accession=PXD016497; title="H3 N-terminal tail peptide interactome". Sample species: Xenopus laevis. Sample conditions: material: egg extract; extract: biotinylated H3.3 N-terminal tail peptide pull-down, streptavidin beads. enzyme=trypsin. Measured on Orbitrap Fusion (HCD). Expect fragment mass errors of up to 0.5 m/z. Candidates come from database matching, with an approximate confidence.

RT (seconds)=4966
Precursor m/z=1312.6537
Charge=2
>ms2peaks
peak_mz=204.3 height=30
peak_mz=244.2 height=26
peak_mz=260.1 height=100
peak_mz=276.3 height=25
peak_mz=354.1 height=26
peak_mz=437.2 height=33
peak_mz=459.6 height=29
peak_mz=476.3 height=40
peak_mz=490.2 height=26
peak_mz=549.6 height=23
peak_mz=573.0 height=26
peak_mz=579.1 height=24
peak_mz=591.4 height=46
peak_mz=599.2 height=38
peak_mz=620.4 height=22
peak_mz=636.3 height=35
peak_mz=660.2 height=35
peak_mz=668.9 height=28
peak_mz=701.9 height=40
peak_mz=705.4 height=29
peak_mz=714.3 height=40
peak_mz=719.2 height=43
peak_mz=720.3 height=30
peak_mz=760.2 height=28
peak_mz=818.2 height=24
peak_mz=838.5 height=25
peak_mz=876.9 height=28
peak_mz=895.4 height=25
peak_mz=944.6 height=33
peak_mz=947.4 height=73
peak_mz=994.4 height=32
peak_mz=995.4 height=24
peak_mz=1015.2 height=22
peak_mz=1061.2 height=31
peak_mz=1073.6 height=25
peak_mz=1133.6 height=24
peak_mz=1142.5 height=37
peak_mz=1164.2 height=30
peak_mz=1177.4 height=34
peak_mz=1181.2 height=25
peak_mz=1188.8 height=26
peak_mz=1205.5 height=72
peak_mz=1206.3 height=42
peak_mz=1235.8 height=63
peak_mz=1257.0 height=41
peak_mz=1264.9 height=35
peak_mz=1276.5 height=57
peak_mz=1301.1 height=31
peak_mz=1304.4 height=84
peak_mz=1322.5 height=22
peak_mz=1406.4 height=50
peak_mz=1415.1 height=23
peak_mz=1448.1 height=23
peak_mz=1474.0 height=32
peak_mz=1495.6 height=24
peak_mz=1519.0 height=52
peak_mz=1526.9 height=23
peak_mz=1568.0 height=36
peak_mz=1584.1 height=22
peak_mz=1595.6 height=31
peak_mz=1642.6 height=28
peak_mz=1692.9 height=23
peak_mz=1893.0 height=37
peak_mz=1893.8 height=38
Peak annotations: 260.1 = y2+ +LK; 476.3 = y4+ +SE; 591.4 = y5+ +D; 719.2 = y6+ +Q; 818.2 = y7+ +V; 947.4 = y8+ +E; 1276.5 = y11+ +SEL; 1568.0 = y13+ +YK; 1893.0 = y16+ +PDL; 1133.6 = y19++ +PFE; 1205.5 = y21++ +SG; 944.6 = b9+; 714.3 = b7-H2O+; 1893.8 = y16+ M+1
Candidates:
#1 ITSGPFEPDLYKSELEVQDSELK (99%)
PTMs: none; Molecular formula: C117H182N26O42; Calculated mass: 2623.2905 Da; Error: +0.9 ppm; Backbone bonds with an ion: 12 of 22; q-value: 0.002; Neutral mass: 2623.293 Da